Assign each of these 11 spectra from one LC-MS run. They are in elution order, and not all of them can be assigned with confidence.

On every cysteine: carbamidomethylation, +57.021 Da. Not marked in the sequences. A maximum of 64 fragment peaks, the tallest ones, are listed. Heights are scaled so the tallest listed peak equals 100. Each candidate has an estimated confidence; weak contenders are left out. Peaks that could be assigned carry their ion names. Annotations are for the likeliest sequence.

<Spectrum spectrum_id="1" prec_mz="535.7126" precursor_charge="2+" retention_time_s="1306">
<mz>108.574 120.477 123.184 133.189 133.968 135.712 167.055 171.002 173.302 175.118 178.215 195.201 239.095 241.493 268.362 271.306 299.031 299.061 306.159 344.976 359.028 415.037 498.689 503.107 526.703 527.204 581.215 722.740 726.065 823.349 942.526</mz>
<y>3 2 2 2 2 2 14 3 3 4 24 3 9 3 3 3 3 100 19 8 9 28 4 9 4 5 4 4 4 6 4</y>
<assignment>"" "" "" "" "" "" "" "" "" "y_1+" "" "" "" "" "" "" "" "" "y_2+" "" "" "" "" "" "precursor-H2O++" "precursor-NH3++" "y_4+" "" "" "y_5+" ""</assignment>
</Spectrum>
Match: CSK[+114.0429]CDMR
Conf.: probable
Competing matches: -
Modified residues: a diglycine remnant of ubiquitin on K3 | Bond coverage: 4 of 6 | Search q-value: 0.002 | From protein: Ubiquitin carboxyl-terminal hydrolase 5 (USP5, P45974) | Organism: Homo sapiens

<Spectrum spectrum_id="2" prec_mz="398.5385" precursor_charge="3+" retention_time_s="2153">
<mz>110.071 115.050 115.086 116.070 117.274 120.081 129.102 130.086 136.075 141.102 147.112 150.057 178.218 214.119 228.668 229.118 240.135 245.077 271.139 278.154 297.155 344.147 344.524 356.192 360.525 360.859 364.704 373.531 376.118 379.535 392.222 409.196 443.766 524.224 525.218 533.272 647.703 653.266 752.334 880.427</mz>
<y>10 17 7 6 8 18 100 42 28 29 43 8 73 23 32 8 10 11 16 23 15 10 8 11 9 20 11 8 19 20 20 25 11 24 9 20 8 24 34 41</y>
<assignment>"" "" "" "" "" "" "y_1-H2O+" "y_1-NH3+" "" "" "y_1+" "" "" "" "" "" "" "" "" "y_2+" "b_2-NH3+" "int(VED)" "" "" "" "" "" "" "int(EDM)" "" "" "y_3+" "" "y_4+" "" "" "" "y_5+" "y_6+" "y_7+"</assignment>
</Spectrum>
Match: AK[+114.0429]KVEDMMK
Conf.: probable
Competing matches: -
Modified residues: a diglycine remnant of ubiquitin on K2 | Bond coverage: 7 of 8 | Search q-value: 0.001 | From protein: Elongation factor 2 (EEF2, P13639) | Organism: Homo sapiens

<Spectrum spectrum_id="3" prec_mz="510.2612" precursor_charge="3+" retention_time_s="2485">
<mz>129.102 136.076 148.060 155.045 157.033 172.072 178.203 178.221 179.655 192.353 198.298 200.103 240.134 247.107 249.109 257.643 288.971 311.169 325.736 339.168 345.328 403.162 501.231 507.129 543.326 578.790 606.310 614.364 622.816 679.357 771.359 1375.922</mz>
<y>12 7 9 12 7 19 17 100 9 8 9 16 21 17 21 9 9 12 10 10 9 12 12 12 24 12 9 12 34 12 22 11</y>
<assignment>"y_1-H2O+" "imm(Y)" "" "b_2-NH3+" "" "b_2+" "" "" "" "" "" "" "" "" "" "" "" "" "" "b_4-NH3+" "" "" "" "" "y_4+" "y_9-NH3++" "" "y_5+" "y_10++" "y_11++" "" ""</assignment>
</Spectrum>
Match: GNIAQMYHAPGK[+114.0429]K
Conf.: probable
Competing matches: -
Modified residues: a diglycine remnant of ubiquitin on K12 | Bond coverage: 4 of 12 | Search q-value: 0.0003 | From protein: Periodic tryptophan protein 2 homolog (PWP2, Q15269) | Organism: Homo sapiens

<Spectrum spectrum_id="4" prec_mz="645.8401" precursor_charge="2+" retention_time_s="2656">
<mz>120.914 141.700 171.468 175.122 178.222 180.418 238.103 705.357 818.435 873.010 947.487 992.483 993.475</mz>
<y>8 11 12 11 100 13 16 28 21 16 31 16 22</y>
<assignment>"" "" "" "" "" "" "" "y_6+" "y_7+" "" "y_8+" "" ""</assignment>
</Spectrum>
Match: TK[+114.0429]ELPCTSLK
Conf.: probable
Competing matches: -
Modified residues: a diglycine remnant of ubiquitin on K2 | Bond coverage: 3 of 9 | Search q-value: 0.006 | From protein: Transcriptional repressor NF-X1 (NFX1, Q12986) | Organism: Homo sapiens

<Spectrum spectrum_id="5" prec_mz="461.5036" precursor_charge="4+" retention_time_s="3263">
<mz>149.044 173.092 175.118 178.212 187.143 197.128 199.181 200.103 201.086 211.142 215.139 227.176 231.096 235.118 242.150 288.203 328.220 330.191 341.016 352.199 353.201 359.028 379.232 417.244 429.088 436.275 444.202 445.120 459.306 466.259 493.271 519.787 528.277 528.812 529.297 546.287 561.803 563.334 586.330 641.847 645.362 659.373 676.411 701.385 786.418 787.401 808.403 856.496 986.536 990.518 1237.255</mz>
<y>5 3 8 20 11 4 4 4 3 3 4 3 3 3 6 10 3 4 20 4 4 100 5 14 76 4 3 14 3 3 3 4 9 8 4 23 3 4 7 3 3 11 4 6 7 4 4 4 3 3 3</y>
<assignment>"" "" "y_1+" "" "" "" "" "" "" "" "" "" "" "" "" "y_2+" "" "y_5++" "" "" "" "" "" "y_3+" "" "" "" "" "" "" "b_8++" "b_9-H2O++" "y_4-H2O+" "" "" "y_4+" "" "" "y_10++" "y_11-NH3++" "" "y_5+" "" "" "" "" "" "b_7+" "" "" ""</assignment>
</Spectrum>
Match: K[+114.0429]AETKLAEAQIEELR
Conf.: likely
Competing matches: KAETK[+114.0429]LAEAQIEELR, unlikely
From protein: Diablo IAP-binding mitochondrial protein (DIABLO, Q9NR28) | Organism: Homo sapiens

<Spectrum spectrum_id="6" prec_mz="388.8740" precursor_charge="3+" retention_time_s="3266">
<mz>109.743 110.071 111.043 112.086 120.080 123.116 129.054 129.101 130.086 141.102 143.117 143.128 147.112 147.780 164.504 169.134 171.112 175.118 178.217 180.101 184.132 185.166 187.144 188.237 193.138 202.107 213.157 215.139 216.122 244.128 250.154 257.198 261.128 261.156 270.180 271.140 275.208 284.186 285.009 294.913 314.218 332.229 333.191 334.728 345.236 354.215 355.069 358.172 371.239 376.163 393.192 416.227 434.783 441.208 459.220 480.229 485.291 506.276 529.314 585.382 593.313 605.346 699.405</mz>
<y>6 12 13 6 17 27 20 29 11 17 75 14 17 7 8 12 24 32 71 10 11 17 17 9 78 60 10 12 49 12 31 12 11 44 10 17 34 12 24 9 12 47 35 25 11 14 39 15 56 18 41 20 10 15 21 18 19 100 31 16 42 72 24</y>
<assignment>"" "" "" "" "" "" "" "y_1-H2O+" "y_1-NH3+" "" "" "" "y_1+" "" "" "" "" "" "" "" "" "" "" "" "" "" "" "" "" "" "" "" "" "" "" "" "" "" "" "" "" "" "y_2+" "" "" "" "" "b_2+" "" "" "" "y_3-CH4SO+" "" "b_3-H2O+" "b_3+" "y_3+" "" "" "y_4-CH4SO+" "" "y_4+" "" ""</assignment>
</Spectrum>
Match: DK[+114.0429]TIIM[+15.9949]WK
Conf.: probable
Competing matches: -
Modified residues: a diglycine remnant of ubiquitin on K2 and oxidation on M6 | Bond coverage: 6 of 7 | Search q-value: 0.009 | From protein: Small ribosomal subunit protein RACK1 (RACK1, P63244) | Organism: Homo sapiens

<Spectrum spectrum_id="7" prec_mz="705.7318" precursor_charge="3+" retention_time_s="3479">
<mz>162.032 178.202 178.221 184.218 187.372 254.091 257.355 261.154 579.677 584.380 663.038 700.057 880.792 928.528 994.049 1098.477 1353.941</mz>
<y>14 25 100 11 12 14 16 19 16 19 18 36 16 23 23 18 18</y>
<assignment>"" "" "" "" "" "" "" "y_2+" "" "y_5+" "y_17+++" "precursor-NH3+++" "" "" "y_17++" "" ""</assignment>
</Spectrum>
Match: KPGVIDKFTSDTK[+114.0429]PIINK
Conf.: unlikely
Competing matches: KPGVIDK[+114.0429]FTSDTKPIINK, unlikely; K[+114.0429]PGVIDKFTSDTKPIINK, unlikely

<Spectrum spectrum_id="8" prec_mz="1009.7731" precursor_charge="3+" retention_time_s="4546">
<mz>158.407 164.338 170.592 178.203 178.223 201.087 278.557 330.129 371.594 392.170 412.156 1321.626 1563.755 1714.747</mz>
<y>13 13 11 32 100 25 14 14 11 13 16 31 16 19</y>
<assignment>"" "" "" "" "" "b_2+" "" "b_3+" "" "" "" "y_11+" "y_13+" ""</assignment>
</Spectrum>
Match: AEEFSEAQDMYYLETSAK[+114.0429]ESDNVEK
Conf.: possible
Competing matches: -

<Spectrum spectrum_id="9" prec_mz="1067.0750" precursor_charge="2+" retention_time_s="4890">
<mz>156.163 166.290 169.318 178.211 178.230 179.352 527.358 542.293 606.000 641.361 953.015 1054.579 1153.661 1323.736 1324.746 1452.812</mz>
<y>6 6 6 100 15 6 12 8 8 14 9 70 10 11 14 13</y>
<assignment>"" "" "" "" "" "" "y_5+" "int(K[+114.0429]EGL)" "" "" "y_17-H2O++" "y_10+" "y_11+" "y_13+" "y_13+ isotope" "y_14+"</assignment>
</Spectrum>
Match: [-17.0265]-QVEVK[+114.0429]EGLVPVSEDPVAIK
Conf.: probable
Competing matches: -
Modified residues: cyclisation to pyroglutamate on the N-terminus and a diglycine remnant of ubiquitin on K5 | Bond coverage: 5 of 18 | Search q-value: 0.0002 | From protein: Ubiquitin carboxyl-terminal hydrolase 10 (USP10, Q14694) | Organism: Homo sapiens

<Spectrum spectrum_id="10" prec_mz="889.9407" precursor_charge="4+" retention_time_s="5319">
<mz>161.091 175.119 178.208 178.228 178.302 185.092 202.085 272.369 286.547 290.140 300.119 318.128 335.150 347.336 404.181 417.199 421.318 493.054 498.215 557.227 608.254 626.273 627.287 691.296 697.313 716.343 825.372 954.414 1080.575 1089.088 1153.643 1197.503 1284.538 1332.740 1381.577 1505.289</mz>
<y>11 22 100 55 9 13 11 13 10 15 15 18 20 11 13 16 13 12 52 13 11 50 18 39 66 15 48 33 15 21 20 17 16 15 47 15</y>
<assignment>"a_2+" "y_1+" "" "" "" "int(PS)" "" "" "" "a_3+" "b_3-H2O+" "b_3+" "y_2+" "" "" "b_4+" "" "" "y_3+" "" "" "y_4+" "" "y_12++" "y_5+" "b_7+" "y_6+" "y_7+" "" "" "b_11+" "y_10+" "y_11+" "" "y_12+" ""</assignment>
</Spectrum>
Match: TSEVDLAKPLVK[+114.0429]FIQQTYPSGGEEQAQYCR
Conf.: likely
Competing matches: TSEVDLAK[+114.0429]PLVKFIQQTYPSGGEEQAQYCR, unlikely
From protein: Programmed cell death 6-interacting protein (PDCD6IP, Q8WUM4) | Organism: Homo sapiens

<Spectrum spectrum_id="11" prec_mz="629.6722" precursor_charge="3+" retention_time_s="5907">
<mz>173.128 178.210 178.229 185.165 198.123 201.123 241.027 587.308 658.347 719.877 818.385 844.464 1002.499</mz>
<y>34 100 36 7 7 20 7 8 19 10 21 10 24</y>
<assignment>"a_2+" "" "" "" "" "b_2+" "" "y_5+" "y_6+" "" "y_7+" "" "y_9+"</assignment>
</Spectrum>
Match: SILSELK[+114.0429]ALCADLSPR
Conf.: probable
Competing matches: -
Modified residues: a diglycine remnant of ubiquitin on K7 | Bond coverage: 5 of 15 | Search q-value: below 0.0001 | From protein: Xaa-Pro aminopeptidase 1 (XPNPEP1, Q9NQW7) | Organism: Homo sapiens

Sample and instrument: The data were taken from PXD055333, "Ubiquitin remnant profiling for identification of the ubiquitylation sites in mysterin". The sample material stems from Homo sapiens. Recorded for this sample: strain: HEK293T; material: cells; genotype: mysterin RING finger mutant (H4014N) overexpression; extract: K-ε-GG ubiquitin remnant peptide enrichment. Protein cleavage by trypsin. Instrument: Orbitrap Fusion Lumos, HCD.